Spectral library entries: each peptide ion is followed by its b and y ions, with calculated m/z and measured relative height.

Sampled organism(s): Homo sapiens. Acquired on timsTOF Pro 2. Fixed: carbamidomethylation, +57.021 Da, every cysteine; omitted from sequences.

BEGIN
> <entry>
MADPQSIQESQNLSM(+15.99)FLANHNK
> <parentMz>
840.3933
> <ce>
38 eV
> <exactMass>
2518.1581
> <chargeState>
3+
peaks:
512.258 (100) <y4>
583.295 (40) <y5>
743.339 (67) <b7>
824.891 (76) <y14²⁺>
990.483 (15) <y8>
1000.440 (86) <b9>
1077.515 (16) <y9>
1101.534 (65) <y19²⁺>
1187.034 (82) <b21²⁺>
1304.642 (46) <y11>
END

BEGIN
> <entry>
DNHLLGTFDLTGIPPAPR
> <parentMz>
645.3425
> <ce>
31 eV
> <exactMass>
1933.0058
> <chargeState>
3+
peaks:
367.136 (14) <b3>
440.262 (19) <y4>
480.220 (12) <b4>
537.314 (100) <y5>
563.780 (14) <b10²⁺>
593.304 (19) <b5>
614.304 (25) <b11²⁺>
642.815 (16) <b12²⁺>
650.398 (22) <y6>
707.420 (9) <y7>
808.468 (8) <y8>
898.442 (19) <b8>
921.552 (5) <y9>
1013.469 (4) <b9>
1284.622 (15) <b12>
1284.695 (14) <y12>
END

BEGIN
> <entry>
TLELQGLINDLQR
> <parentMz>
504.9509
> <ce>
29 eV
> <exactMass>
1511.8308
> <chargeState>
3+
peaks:
344.182 (59) <b3>
531.289 (44) <y4>
642.346 (49) <b6>
645.331 (100) <y5>
755.430 (36) <b7>
758.416 (52) <y6>
928.521 (52) <y8>
END

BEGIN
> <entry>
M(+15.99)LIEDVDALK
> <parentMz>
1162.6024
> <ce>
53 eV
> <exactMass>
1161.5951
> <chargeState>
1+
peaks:
503.253 (100) <b4>
545.329 (85) <y5>
660.356 (44) <y6>
717.349 (88) <b6>
789.399 (45) <y7>
832.376 (73) <b7>
902.483 (95) <y8>
903.413 (43) <b8>
1016.497 (52) <b9>
END

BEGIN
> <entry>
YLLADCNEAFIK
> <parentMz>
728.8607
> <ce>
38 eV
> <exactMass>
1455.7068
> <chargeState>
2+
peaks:
277.155 (100) <b2>
390.239 (70) <b3>
407.265 (33) <y3>
478.302 (41) <y4>
576.303 (22) <b5>
607.345 (28) <y5>
721.388 (23) <y6>
736.333 (33) <b6>
881.419 (60) <y7>
979.419 (39) <b8>
996.445 (28) <y8>
1050.456 (41) <b9>
1067.483 (47) <y9>
1180.567 (23) <y10>
END

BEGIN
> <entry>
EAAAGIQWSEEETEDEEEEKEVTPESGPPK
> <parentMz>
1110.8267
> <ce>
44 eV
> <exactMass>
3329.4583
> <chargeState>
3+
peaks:
343.161 (59) <b4>
400.183 (77) <b5>
513.267 (100) <b6>
711.367 (36) <y7>
812.415 (28) <y8>
827.405 (50) <b8>
1040.526 (36) <y10>
1409.607 (87) <y24²⁺>
END

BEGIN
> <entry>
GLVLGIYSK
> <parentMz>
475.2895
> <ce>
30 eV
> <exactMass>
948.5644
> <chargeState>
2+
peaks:
234.145 (100) <y2>
270.181 (80) <b3>
397.208 (59) <y3>
567.314 (70) <y5>
680.398 (60) <y6>
779.466 (31) <y7>
END

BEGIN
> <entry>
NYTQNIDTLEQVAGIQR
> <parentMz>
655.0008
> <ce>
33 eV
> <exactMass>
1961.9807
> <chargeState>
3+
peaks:
473.283 (80) <y4>
544.320 (100) <y5>
643.389 (38) <y6>
771.447 (41) <y7>
843.444 (55) <y15²⁺>
900.490 (30) <y8>
1063.505 (42) <b9>
END